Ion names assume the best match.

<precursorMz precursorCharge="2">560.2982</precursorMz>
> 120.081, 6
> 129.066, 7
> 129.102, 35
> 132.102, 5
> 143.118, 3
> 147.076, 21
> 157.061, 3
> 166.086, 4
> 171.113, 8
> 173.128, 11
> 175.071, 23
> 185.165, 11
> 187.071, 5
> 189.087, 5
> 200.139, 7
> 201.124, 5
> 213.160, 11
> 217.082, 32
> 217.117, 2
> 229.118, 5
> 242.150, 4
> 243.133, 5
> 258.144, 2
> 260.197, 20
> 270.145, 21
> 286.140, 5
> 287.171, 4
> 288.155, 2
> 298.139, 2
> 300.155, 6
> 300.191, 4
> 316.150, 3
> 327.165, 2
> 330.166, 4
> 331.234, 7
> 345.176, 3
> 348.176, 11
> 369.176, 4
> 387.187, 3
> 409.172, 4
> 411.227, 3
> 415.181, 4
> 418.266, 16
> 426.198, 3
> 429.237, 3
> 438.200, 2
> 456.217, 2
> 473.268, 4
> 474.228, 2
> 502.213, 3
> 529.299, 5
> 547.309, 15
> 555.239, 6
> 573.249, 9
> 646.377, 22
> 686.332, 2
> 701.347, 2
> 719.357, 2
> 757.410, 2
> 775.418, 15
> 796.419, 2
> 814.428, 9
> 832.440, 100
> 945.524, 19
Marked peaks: 132.10 y1 +L, 260.20 y2 +K, 331.23 y3 +A, 418.27 y4 +S, 547.31 y5 +E, 646.38 y6 +V, 775.42 y7 +E, 832.44 y8 +G, 945.52 y9 +I, 473.27 y9++, 175.07 b2 +SS, 288.16 b3 +I, 345.18 b4 +G, 529.30 y5-H2O, 757.41 y7-H2O, 814.43 y8-H2O, 157.06 b2-H2O, 270.15 b3-H2O, 327.17 b4-H2O, 147.08 a2, 143.12 int(IG-CO), 171.11 int(IG), 173.13 int(SI-CO), 187.07 int(GE), 189.09 int(ES-CO), 200.14 int(AK), 201.12 int(SI), 217.08 int(ES), 229.12 int(EV), 258.14 int(SIG), 286.14 int(GEV), 287.17 int(SAK), 298.14 int(VES-H2O), 300.16 int(IGE), 316.15 int(VES), 387.19 int(SIGE), 415.18 int(GEVE)
Best match: SSIGEVESAKL (almost certain)
Modifications: none
Precursor mass error: -0.1 ppm
Explained intensity: 74%
From protein: ELAV-like protein 1 (ELAVL1, Q15717)
Residues: 41-51
Neutral mass: 1118.582 Da
Order not shown by the fragments: none

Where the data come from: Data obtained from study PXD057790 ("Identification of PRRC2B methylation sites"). The sample is from Homo sapiens. Experimental condition: strain: HEK 293T; extract: chymotrypsin digest. The digestion used chymotrypsin. Fragmentation: HCD; instrument: Q Exactive.